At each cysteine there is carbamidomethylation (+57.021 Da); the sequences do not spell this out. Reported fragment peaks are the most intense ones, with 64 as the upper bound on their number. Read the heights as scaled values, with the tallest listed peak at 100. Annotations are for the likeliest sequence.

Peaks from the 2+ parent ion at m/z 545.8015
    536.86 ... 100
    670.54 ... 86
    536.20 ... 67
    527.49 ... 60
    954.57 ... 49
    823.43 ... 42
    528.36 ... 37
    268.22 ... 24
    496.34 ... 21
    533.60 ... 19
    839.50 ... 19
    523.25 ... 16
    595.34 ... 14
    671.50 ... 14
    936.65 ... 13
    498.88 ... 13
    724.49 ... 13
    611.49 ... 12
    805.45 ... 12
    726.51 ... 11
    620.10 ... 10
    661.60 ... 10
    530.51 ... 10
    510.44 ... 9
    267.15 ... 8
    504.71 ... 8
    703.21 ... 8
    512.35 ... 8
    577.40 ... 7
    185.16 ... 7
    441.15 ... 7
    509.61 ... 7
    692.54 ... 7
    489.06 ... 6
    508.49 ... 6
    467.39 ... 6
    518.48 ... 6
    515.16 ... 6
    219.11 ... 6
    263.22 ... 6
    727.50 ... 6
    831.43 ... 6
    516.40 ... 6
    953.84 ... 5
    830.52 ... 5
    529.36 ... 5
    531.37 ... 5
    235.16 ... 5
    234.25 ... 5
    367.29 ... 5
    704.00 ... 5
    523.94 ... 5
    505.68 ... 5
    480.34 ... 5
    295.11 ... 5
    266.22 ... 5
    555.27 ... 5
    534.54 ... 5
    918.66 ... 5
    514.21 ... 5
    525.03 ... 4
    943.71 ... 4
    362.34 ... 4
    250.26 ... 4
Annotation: 536.86 (parent-H2O^2), 954.57 (y8), 823.43 (b7), 268.22 (y2), 496.34 (y4), 839.50 (y7), 595.34 (b5), 936.65 (b8), 724.49 (y6), 611.49 (y5), 805.45 (b7-H2O), 577.40 (b5-H2O), 235.16 (b2-NH3), 234.25 (b2-H2O), 367.29 (b3), 480.34 (b4), 250.26 (y2-H2O)
Sequences that fit:
#1 K(+8.01)DDIDVEIK(+8.01): 0.99
Calculated monoisotopic mass: 1089.5889 Da
Share of listed intensity explained: 39%
Cleavages seen: 7 of 8
Protein: Lipoprotein (NWMN_0428, A0A0H3K722)
Protein positions: 47-55
Taxon: Staphylococcus aureus
Precursor neutral mass: 1089.588 Da
Residues the ladder does not order: V6-E7

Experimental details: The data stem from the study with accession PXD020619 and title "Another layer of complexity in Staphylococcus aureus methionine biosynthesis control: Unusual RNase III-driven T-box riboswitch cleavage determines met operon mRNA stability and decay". The sample analysed here came from Staphylococcus aureus subsp. aureus str. Newman. Digestion was done with trypsin. The data were collected using CID fragmentation. The fragment scans are low resolution (about ±0.5 m/z).